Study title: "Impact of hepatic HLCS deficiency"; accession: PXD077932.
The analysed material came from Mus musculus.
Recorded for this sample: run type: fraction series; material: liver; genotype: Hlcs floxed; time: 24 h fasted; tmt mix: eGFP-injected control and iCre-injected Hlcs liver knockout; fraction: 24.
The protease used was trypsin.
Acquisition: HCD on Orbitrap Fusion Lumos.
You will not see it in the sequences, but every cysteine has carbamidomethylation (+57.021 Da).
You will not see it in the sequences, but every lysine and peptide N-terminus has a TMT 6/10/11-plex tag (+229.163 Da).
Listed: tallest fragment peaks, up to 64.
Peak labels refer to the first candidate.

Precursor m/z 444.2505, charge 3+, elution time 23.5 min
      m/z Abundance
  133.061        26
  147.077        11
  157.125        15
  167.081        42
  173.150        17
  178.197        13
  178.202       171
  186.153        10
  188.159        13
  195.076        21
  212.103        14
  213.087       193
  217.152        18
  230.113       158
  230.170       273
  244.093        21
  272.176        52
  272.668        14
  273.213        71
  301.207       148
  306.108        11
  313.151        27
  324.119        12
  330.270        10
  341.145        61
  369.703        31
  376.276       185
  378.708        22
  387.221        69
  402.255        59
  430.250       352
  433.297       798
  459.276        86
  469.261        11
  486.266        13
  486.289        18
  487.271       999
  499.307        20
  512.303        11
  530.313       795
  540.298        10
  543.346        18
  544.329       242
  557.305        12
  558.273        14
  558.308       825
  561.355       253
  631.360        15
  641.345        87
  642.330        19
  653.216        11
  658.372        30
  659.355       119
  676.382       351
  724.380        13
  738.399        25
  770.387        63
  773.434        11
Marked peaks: int(PN[Deamidated]) at 213.087; y2(2+) at 217.152; tag ion at 230.170; int(N[Deamidated]Q) at 244.093; y3-NH3(2+) at 272.668; a1 at 273.213; b1 at 301.207; int(PN[Deamidated]Q) at 341.145; y1 at 376.276; y5-NH3(2+) at 378.708; y5(2+) at 387.221; a2 at 402.255; b2 at 430.250; y2 at 433.297; a3 at 459.276; b3-H2O at 469.261; b3 at 487.271; a4 at 530.313; b4-H2O at 540.298; y3-H2O at 543.346; y3-NH3 at 544.329; b4 at 558.308; y3 at 561.355; y4-H2O at 658.372; y4-NH3 at 659.355; y4 at 676.382; b6 at 770.387; y5 at 773.434
Suggested sequence: AEGAPN[Deamidated]QGK
Conf.: confident
Calculated monoisotopic mass: 1329.7294 Da | Precursor mass error: +0.2 ppm | Backbone bonds with an ion: 8 of 8 | Protein's organism: Mus musculus